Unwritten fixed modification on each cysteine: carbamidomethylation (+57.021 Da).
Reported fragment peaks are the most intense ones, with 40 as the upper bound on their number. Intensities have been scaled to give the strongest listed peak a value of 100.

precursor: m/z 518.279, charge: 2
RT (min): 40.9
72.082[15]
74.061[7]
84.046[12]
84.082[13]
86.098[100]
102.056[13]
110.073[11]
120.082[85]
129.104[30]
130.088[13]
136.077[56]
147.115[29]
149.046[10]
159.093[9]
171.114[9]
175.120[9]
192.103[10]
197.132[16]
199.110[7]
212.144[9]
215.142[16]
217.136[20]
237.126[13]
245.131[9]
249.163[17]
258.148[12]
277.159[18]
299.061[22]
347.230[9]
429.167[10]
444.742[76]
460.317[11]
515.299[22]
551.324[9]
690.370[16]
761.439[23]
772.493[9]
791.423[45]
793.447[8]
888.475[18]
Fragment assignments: 74.061: T immonium | 84.082: K-NH3 immonium | 86.098: L/I immonium | 120.082: F immonium | 129.104: y1-H2O | 130.088: y1-NH3 | 147.115: y1 | 171.114: internal-PT-CO | 199.110: internal-PT | 217.136: a2 | 245.131: b2 | 347.230: y3 | 429.167: internal-PTDD | 444.742: y8 2+ | 460.317: y4 | 690.370: y6 | 791.423: y7 | 888.475: y8
What it could be:
#1 FPTDDISLK - high
Mods: none
Monoisotopic mass: 1034.5284 Da
Matched intensity: 60%
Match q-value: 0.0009
Protein's organism: Homo sapiens
Measured neutral mass: 1034.543 Da
Cleavage: one end was not made by the enzyme
Order taken from the database: S7-L8

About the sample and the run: Sample origin: Homo sapiens. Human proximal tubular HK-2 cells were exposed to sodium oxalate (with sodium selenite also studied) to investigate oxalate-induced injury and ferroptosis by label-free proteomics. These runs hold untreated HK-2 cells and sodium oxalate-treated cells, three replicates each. Urea lysis, FASP trypsin digestion; nanoLC (EASY nLC 1200, 30 cm C18, 150 min gradient) on Q Exactive HF-X, data-dependent acquisition, HCD top 60. The sample: strain: HK-2; material: cells; treatment: sodium oxalate. Digestion protease: trypsin. Fragmented by HCD.